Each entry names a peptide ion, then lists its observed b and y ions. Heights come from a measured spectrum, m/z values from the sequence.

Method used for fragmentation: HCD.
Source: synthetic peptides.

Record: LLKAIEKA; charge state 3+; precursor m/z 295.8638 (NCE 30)
218.150 : 100 "y2"
227.175 : 5 "b2"
330.208 : 37 "y6^2"
347.193 : 55 "y3"
386.750 : 14 "y7^2"
426.307 : 9 "b4"
460.277 : 40 "y4"
531.314 : 100 "y5"
659.409 : 32 "y6"

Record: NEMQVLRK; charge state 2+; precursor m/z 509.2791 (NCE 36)
147.113 : 6 "y1"
244.093 : 74 "b2"
303.214 : 17 "y2"
322.216 : 3 "y5^2"
375.133 : 19 "b3"
387.736 : 11 "y6^2"
416.298 : 37 "y3"
452.258 : 3 "y7^2"
503.192 : 4 "b4"
515.366 : 57 "y4"
602.260 : 1 "b5"
643.425 : 91 "y5"
774.465 : 100 "y6"
871.445 : 1 "b7"
903.508 : 11 "y7"

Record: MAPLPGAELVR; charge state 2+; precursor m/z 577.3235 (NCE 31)
175.119 : 3 "y1"
203.085 : 10 "b2"
300.138 : 17 "b3"
371.216 : 89 "y7^2"
387.271 : 2 "y3"
413.222 : 3 "b4"
427.758 : 5 "y8^2"
476.285 : 7 "y9^2"
511.803 : 2 "y10^2"
516.314 : 1 "y4"
587.351 : 2 "y5"
644.373 : 7 "y6"
741.425 : 100 "y7"
854.509 : 4 "y8"
951.562 : 15 "y9"
1022.599 : 1 "y10"